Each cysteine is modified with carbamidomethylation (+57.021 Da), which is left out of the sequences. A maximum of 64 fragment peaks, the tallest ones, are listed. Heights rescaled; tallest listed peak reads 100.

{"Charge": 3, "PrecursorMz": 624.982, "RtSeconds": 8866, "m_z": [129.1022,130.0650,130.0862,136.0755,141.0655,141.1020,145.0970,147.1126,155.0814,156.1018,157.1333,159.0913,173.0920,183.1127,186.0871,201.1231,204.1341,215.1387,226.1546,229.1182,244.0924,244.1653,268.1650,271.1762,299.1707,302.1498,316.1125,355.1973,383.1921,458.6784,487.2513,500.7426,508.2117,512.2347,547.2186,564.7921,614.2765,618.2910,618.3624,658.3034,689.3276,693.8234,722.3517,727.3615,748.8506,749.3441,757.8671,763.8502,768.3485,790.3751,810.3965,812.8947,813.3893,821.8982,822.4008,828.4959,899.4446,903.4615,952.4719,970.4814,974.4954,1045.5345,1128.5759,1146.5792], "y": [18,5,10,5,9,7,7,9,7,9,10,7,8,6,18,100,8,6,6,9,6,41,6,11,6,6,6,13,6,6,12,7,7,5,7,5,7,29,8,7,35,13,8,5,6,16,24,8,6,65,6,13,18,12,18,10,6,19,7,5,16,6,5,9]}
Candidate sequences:
1) GGALEDAITAAITAMNEPK (99%)
Molecular formula: C79H133N21O29S; Calculated monoisotopic mass: 1871.9299 Da
Fragment matches: {"790.3751": "y7", "244.1653": "y2", "689.3276": "y6", "618.2910": "y5", "903.4615": "y8", "186.0871": "b3", "129.1022": "y1-H2O", "974.4954": "y9", "355.1973": "y3-H2O", "487.2513": "y4", "271.1762": "a4", "130.0862": "y1-NH3", "147.1126": "y1", "1146.5792": "y11", "173.0920": "internal TA", "614.2765": "b7", "952.4719": "b11-H2O", "155.0814": "internal TA-H2O", "145.0970": "internal TA-CO", "316.1125": "internal EDA", "1045.5345": "y10", "299.1707": "b4", "899.4446": "b10", "810.3965": "b9-H2O", "215.1387": "internal IT", "226.1546": "y2-H2O", "244.0924": "internal NE", "727.3615": "b8", "970.4814": "b11", "1128.5759": "y11-H2O", "564.7921": "y11-H2O++"}

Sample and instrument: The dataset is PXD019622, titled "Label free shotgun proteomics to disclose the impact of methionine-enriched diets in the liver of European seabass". Sample source (organism): Dicentrarchus labrax. Conditions of this sample: material: liver; time: 85 days of feeding. Proteins were cut into peptides with trypsin. Measured on Q Exactive.